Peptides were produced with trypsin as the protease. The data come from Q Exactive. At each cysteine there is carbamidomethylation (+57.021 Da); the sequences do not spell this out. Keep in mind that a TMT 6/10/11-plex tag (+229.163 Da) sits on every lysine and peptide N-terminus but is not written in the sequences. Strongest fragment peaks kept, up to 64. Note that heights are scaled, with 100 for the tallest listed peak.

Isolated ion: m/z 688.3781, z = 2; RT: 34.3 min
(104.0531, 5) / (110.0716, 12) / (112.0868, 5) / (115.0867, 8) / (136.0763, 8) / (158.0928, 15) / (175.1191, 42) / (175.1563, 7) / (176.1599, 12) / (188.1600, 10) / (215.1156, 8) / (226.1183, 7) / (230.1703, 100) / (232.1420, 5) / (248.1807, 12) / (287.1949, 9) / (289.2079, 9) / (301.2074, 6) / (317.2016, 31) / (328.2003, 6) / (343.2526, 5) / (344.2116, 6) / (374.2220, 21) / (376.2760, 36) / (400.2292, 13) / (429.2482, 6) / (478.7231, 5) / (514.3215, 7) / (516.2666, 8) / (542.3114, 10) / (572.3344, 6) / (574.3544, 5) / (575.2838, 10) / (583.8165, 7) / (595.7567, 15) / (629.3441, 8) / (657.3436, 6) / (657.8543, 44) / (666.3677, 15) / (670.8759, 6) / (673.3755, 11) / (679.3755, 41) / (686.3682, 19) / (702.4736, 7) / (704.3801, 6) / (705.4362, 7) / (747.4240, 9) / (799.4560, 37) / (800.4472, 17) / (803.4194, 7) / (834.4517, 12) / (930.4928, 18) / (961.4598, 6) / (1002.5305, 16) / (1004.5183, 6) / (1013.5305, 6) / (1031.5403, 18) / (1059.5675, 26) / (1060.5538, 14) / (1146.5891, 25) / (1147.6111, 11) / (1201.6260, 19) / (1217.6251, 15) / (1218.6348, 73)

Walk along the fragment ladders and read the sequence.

The precursor appears at m/z 688.3781 with charge 2+; its neutral mass is 1374.742 Da.

Reading from the C-terminal end, the y series starts at water plus a proton (19.018):
y1 175.1191: +156.1013 = R
y2 232.1420: +57.0229 = G
y? 747.4240: +515.2820 = a gap, left open
y? 834.4517: +87.0277 = S
y? 1002.5305: +168.0788 = a gap that may be A + P (this step gives no order)
y? 1059.5675: +57.0370 = G
End of the y ladder to MH+: 316.18 = S with the terminal +229.16

b series, reading in from the N-terminus, initial value a proton (1.007):
b1 317.2016: +316.1943 = S with the terminal +229.16
b2 374.2220: +57.0204 = G
b4 542.3114: +168.0894 = a gap that may be A + P (this step gives no order)
b5 629.3441: +87.0327 = S
b6 686.3682: +57.0241 = G
b7 799.4560: +113.0878 = L/I
b8 930.4928: +131.0368 = M
b9 1031.5403: +101.0475 = T
b11 1201.6260: +170.0857 = a gap that may be A + V, or G + L/I (this step gives no order)
Last b ion to MH+ minus water: 156.11 = R

From b 1031.5403, y 232.1420 and the neutral mass: 113.07 = L/I

Partial sequence: SG[168.0894 Da]SGLMTLGR. L = Leu or Ile.

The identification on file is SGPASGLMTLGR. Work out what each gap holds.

PA weighs 168.090, for the gap of 168.0894.
Whole peptide: calculated 1374.749 Da, measured 1374.742.

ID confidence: 99%
Interpreted peaks: 104.05 imm. M, 112.09 imm. R-NH3, 158.09 y1-NH3, 175.12 y1, 215.12 y2-NH3, 226.12 internal GPA, 230.17 intact tag, 232.14 y2, 289.21 a1, 317.20 b1, 328.20 y3-NH3, 374.22 b2, 429.25 y4-NH3, 514.32 a4, 542.31 b4, 629.34 b5, 673.38 y6-NH3, 679.38 precursor-H2O++, 686.37 b6, 747.42 y7, 799.46 b7, 834.45 y8, 930.49 b8, 1002.53 y10, 1013.53 b9-H2O, 1031.54 b9, 1059.57 y11, 1201.63 b11